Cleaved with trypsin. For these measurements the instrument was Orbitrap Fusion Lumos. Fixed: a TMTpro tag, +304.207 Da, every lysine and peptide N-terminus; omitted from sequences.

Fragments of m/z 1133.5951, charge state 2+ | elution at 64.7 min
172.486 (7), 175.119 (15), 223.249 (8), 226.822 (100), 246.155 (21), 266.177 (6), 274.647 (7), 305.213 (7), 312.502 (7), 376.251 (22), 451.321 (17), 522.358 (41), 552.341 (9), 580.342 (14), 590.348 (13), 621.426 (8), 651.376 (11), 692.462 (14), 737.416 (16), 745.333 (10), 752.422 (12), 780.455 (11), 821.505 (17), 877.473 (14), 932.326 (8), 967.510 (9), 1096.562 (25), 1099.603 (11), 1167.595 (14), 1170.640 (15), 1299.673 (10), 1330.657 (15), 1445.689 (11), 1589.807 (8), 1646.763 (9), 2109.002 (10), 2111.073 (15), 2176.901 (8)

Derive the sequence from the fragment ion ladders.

The precursor sits at m/z 1133.5951 with charge 2+, so the neutral mass is 2265.176 Da.

y series | from C-terminus | start H2O + H+ (19.018):
y1 451.321: +432.303 = K(+304.21)
y2 522.358: +71.037 = A
y3 621.426: +99.068 = V
y4 692.462: +71.036 = A
y5 821.505: +129.043 = E
y7 1099.603: +278.098 = a mass that would fit D + Y, or F + M
y8 1170.640: +71.037 = A
y9 1299.673: +129.033 = E
The gap from the last y ion to the whole peptide (MH+) is 966.51, which corresponds to residues not identified by this step

b series from the N-terminal end, starting value H+ (1.007):
b1 376.251: +375.244 = A with the terminal +304.21
b3 580.342: +204.091 = a mass that would fit F + G
b4 651.376: +71.034 = A
b5 752.422: +101.046 = T
b7 967.510: +215.088 = a mass that would fit N + T, or Q + S
b8 1096.562: +129.052 = E
b9 1167.595: +71.033 = A
b10 1330.657: +163.062 = Y
b11 1445.689: +115.032 = D

Sequence with mass gaps: A[204.091]AT[215.088]EAYDEAVAK.

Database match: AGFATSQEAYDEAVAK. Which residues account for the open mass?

204.091 = GF (calculated 204.090)
215.088 = SQ (calculated 215.091)
The peptide's calculated mass is 2265.177 Da.

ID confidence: 0.99
Peak assignments:
305.213 → tag ion
376.251 → b1
451.321 → y1
522.358 → y2
552.341 → a3
580.342 → b3
621.426 → y3
651.376 → b4
692.462 → y4
752.422 → b5
821.505 → y5
967.510 → b7
1096.562 → b8
1099.603 → y7
1167.595 → b9
1170.640 → y8
1299.673 → y9
1330.657 → b10
1445.689 → b11